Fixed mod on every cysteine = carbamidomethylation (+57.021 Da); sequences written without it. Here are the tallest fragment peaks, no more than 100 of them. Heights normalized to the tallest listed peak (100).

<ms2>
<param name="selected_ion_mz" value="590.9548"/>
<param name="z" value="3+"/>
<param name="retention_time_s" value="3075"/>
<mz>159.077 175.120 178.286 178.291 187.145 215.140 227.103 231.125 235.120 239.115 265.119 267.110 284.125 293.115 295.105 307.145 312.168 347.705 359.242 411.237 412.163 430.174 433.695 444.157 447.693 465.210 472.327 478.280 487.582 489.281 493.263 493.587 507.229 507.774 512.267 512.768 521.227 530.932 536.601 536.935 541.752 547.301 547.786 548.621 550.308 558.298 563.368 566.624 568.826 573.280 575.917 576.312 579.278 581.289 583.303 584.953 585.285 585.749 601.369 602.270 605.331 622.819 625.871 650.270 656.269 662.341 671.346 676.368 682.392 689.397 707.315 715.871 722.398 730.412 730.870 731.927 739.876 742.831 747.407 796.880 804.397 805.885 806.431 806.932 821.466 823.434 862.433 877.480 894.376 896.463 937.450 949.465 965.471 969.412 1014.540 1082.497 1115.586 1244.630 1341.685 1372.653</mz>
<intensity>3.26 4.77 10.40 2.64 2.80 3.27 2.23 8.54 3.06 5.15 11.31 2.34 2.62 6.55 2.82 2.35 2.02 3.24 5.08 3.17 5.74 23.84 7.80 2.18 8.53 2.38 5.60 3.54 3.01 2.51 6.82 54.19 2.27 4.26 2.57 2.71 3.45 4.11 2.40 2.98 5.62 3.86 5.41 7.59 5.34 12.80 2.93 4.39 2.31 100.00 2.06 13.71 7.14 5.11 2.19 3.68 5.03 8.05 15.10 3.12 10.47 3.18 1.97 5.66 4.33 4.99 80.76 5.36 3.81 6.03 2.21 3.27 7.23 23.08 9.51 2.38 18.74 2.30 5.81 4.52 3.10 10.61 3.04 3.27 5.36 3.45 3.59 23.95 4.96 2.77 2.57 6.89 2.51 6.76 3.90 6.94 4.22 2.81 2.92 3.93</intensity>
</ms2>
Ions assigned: 671.35 y11(2+), 493.59 y12(3+), 877.48 y7, 430.17 b3, 730.41 y6, 739.88 y12(2+), 601.37 y5, 558.30 y9(2+), 265.12 a2, 730.87 y12-H2O(2+), 447.69 b7(2+), 585.75 b9(2+), 293.12 b2, 412.16 b3-H2O, 650.27 b10(2+), 472.33 y4, 239.12 TH internal, 359.24 y3, 585.29 precursor-NH3(3+), 662.34 y11-H2O(2+), 894.38 b7, 175.12 y1, 656.27 b5, 507.77 y8(2+), 1115.59 y9, 1014.54 y8, 584.95 precursor-H2O(3+), 521.23 b8(2+), 622.82 y10(2+), 804.40 y13(2+), 235.12 HP internal, 536.94 y13(3+) M+1, 1341.69 y11, 1244.63 y10, 536.60 y13(3+), 465.21 HPET internal, 267.11 EH internal, 227.10 PE internal
Sequence: YEHPETHFEELALR (0.99)
Molecular formula: C80H115N21O25
Mass error: +3.0 ppm
Matched intensity: 51%
Backbone bonds with an ion: 12 of 13
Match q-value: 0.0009
From protein: Bifunctional aldehyde-alcohol dehydrogenase AdhE (adhE, P0A9Q8)
Protein's organism: Escherichia coli
Precursor neutral mass: 1769.843 Da
Cleavage: one end was not made by the enzyme

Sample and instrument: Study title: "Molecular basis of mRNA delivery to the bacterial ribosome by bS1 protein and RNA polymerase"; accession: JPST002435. This sample is of Escherichia coli origin. Experimental condition: fraction: peptide SEC fraction 11. Proteins were proteolysed with trypsin. MS2 spectra: HCD, acquired on Orbitrap Fusion Lumos.